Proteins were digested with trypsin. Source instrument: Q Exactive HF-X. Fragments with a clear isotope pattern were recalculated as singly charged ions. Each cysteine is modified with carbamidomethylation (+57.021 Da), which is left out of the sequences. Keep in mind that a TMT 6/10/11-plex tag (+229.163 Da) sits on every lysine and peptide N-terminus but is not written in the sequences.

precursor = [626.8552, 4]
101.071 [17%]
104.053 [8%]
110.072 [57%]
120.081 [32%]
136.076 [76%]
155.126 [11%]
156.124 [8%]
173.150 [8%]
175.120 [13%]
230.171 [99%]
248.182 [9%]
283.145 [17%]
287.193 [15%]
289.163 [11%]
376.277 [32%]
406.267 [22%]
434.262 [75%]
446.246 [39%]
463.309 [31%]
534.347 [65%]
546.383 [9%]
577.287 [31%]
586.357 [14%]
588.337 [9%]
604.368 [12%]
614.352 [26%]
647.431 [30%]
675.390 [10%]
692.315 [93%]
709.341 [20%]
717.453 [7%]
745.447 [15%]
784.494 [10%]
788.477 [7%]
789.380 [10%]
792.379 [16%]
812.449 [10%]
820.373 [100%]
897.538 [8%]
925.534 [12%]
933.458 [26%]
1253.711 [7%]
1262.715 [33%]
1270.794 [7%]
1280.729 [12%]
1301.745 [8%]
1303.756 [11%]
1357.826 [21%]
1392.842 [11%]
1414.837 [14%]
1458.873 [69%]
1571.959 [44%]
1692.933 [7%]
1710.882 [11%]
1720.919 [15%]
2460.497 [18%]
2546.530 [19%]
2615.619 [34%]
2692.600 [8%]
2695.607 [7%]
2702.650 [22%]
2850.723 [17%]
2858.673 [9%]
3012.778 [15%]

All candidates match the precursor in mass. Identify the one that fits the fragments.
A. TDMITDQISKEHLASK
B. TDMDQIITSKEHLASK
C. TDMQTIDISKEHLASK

B; TDMDQIITSKEHLASK. Compare the matched b and y ions: 10 for A, 15 for B and 10 for C.

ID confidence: near certain, 99%
Ion assignments: 376.277 y1 | 463.309 y2 | 534.347 y3 | 647.431 y4 | 784.494 y5 | 1270.794 y7 | 1357.826 y8 | 1458.873 y9 | 1571.959 y10 | 446.246 b2 | 577.287 b3 | 692.315 b4 | 820.373 b5 | 933.458 b6 | 1720.919 b11 | 792.379 a5 | 1692.933 a11 | 675.390 TSKE internal | 101.071 immonium Q | 104.053 immonium M | 110.072 immonium H | 230.171 cleaved tag